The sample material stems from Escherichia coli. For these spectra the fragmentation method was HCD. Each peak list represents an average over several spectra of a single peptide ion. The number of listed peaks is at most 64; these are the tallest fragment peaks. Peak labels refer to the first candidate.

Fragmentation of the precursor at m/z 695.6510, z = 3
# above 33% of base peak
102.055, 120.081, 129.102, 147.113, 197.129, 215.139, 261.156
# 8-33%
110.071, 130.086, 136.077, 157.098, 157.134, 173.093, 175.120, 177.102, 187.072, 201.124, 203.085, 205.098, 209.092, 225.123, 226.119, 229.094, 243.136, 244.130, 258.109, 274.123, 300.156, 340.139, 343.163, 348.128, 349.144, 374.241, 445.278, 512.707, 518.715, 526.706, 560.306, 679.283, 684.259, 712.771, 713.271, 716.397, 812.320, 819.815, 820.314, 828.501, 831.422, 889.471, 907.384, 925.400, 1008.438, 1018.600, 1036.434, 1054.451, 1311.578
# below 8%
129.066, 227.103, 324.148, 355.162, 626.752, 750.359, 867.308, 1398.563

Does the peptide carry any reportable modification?
Yep: a sodium ion in place of a proton on E8.

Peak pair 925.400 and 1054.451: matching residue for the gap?
The spacing of 129.051 matches glutamate (E), whose residue mass is 129.043.

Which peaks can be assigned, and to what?
y1 (147.113) | y2 (261.156) | y3 (374.241) | y4 (445.278) | y5 (560.306) | y7 (716.397) | y8 (831.422) | y12 (1311.578) | b2 (243.136) | b3 (300.156) | b8 (925.400) | b9 (1054.451) | y1-18 (129.102) | y1-17 (130.086) | y2-17 (244.130) | b2-18 (225.123) | b9-18 (1036.434) | a1 (102.055) | a2 (215.139) | int(GV) (157.098) | int(GF-28) (177.102) | int(DA) (187.072) | int(GF) (205.098) | int(NN) (229.094) | int(GVDA) (343.163) | imm F (120.081)

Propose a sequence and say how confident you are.
ELGFNNVEEAEDGVDALNK + a sodium ion in place of a proton (+21.982 Da) (site open)
P(correct): 99%
Next best: -

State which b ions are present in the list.
b2, b3, b8 and b9.

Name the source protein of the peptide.
Chemotaxis protein CheY (cheY, P0AE67), residues 27 to 45.

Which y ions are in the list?
y1, y2, y3, y4, y5, y7, y8 and y12.